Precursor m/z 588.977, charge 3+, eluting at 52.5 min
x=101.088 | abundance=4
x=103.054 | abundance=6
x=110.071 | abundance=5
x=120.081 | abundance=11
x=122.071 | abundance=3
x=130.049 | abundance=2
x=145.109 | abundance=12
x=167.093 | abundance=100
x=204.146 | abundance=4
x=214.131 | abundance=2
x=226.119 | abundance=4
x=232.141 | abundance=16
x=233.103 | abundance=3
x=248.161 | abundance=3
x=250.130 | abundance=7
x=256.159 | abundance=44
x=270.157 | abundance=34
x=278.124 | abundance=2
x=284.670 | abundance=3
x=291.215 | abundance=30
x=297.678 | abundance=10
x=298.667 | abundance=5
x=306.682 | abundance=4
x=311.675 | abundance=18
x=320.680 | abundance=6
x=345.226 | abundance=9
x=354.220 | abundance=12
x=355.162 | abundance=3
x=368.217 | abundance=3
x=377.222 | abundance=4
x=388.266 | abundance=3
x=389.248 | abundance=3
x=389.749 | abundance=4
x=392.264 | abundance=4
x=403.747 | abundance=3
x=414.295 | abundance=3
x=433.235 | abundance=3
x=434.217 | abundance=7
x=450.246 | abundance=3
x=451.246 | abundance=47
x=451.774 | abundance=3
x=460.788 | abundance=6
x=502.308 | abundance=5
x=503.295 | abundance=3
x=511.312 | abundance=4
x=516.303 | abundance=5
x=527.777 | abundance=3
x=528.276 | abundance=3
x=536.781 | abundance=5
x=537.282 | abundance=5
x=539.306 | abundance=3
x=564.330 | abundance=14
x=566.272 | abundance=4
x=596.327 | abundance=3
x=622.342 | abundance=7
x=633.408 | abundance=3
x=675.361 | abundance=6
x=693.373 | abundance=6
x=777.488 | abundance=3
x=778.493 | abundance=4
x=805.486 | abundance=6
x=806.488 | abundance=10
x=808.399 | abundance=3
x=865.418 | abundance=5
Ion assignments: [(291.215, "y1 +K[+144.1021]"), (451.246, "y2 +C[+57.0215]"), (564.330, "y3 +L"), (693.373, "y4 +E"), (808.399, "y5 +D"), (865.418, "y6 +G"), (232.141, "b1 +[+144.1021]-S"), (345.226, "b2 +L"), (539.306, "b3 +H[+57.0215]"), (270.157, "b3²⁺"), (320.680, "b4²⁺ +T"), (377.222, "b5²⁺ +L"), (536.781, "b8²⁺ +FGD"), (433.235, "y2-H2O"), (434.217, "y2-NH3"), (675.361, "y4-H2O"), (622.342, "b4-H2O"), (311.675, "b4-H2O²⁺"), (368.217, "b5-H2O²⁺"), (527.777, "b8-H2O²⁺"), (204.146, "a1"), (511.312, "a3"), (110.071, "Imm-H"), (120.081, "Imm-F"), (145.109, "tag ion"), (528.276, "b8-H2O²⁺ 13C"), (537.282, "b8²⁺ 13C")]
Ranking:
* [+144.1021]-SLH[+57.0215]TLFGDELC[+57.0215]K[+144.1021] - 90%
PTMs: an iTRAQ 4-plex tag on the N-terminus, carbamidomethylation on H3, carbamidomethylation on C11 and an iTRAQ 4-plex tag on K12
Theoretical neutral mass: 1763.9120 Da
Source protein: Albumin (ALB, P02769)
Location: 89-100
Species: Bos taurus

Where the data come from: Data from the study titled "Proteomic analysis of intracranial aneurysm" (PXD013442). This one is from Homo sapiens. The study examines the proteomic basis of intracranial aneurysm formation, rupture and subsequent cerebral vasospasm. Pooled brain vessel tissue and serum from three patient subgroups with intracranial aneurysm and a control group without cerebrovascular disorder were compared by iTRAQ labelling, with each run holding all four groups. The sample: material: brain vessel tissue; groups in itraq mix: control and three intracranial aneurysm subgroups (pooled). Peptides were generated by digestion with trypsin. The instrument in this experiment was LTQ Orbitrap; ions were fragmented by HCD.